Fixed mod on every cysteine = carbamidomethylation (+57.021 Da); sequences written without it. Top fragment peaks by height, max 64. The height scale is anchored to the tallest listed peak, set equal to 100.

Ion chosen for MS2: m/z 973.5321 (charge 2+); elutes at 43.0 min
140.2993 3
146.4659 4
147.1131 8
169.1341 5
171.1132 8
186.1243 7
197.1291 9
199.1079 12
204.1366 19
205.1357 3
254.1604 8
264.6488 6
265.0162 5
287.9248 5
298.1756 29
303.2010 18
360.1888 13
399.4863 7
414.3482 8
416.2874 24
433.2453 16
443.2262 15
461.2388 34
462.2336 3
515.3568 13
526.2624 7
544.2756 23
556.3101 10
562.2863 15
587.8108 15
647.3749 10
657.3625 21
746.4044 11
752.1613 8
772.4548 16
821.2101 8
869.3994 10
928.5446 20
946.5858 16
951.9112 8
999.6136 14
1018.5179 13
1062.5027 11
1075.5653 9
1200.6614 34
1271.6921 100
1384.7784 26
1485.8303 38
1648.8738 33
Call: TPVYTIASNAGVEGAVIVGK
Estimated probability: 99%
Modifications: none
Formula: C87H144N22O28
Precursor mass error: -1.2 ppm
Backbone bonds with an ion: 13 of 19
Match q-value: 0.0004
Order taken from the database: T1-P2, S8-A10, G11-V12, E13-A15
Peak annotations:
140.2993 3 ?
146.4659 4 ?
147.1131 8 y1
169.1341 5 int(PV-CO)
171.1132 8 a2
186.1243 7 y2-H2O
197.1291 9 int(PV)
199.1079 12 b2
204.1366 19 y2
205.1357 3 ?
254.1604 8 ?
264.6488 6 ?
265.0162 5 ?
287.9248 5 ?
298.1756 29 b3
303.2010 18 y3
360.1888 13 int(PVY)
399.4863 7 ?
414.3482 8 ?
416.2874 24 y4
433.2453 16 a4
443.2262 15 b4-H2O
461.2388 34 b4
462.2336 3 ?
515.3568 13 y5
526.2624 7 ?
544.2756 23 b5-H2O
556.3101 10 ?
562.2863 15 b5
587.8108 15 ?
647.3749 10 ?
657.3625 21 b6-H2O
746.4044 11 b7
752.1613 8 ?
772.4548 16 y8
821.2101 8 ?
869.3994 10 ?
928.5446 20 y10
946.5858 16 ?
951.9112 8 ?
999.6136 14 ?
1018.5179 13 b10
1062.5027 11 ?
1075.5653 9 ?
1200.6614 34 y13
1271.6921 100 y14
1384.7784 26 y15
1485.8303 38 y16
1648.8738 33 y17

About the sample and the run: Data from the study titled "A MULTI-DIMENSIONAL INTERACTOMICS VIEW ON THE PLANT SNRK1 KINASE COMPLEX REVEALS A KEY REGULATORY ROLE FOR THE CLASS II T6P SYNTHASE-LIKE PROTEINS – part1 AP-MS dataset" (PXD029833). Sample origin: Arabidopsis thaliana. GSrhino tag affinity purification on IgG magnetic beads from total protein extracts (some with DSP cross-linking or digitonin, or TAP), on-bead or in-solution Trypsin/Lys-C digestion, label-free LC-MS/MS on LTQ Orbitrap Velos or Q Exactive. The protease used was trypsin.